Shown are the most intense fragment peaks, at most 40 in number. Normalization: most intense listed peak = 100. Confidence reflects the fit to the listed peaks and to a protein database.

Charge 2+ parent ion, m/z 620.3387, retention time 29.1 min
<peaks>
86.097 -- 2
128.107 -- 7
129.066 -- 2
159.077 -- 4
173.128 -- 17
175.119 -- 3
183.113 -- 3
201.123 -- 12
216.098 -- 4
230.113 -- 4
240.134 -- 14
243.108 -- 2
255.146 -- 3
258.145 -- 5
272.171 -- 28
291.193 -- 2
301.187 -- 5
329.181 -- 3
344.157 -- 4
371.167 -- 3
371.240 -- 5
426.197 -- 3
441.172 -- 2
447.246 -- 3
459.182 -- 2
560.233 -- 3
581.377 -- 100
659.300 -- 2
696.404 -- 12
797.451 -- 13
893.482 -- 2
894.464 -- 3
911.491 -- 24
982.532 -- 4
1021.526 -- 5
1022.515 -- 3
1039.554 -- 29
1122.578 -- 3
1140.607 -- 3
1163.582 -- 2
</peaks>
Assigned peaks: y_1 = 175.119 | y_2 = 272.171 | y_3 = 371.240 | y_5 = 581.377 | y_6 = 696.404 | y_7 = 797.451 | y_8 = 911.491 | y_9 = 982.532 | y_10 = 1039.554 | y_11 = 1140.607 | b_2 = 201.123 | b_3 = 258.145 | b_4 = 329.181 | b_7 = 659.300 | y_2-17 = 255.146 | y_8-18 = 893.482 | y_8-17 = 894.464 | y_8-18^2 = 447.246 | b_2-18 = 183.113 | b_3-18 = 240.134 | b_5-17 = 426.197 | a_2 = 173.128 | a_4 = 301.187 | int. GA = 129.066 | int. TG = 159.077 | int. NT = 216.098 | int. TGA = 230.113 | int. GAN = 243.108 | int. TGAN = 344.157 | imm(L/I) = 86.097
First choice: VTGANTDPIVPR (99%)
Modified residues: none; Formula: C53H90N16O18; Calculated monoisotopic mass: 1238.6619 Da; Share of listed intensity explained: 91%; Cleavages seen: 10 of 11; Source protein: Kri1-like C-terminal domain-containing protein (SMACR_02171, A0A8S8ZTE1); Location: 13-24; Organism: Sordaria macrospora

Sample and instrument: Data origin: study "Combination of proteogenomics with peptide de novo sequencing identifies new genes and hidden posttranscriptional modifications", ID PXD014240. Sample: Sordaria macrospora. Recorded for this sample: strain: R19027 (wild type); genotype: wild type; genome: PRJNA391581; material: mycelium; time: 7 days; medium: BMM liquid medium; method: trypsin digestion, pH 8. Proteins were subjected to digestion with trypsin.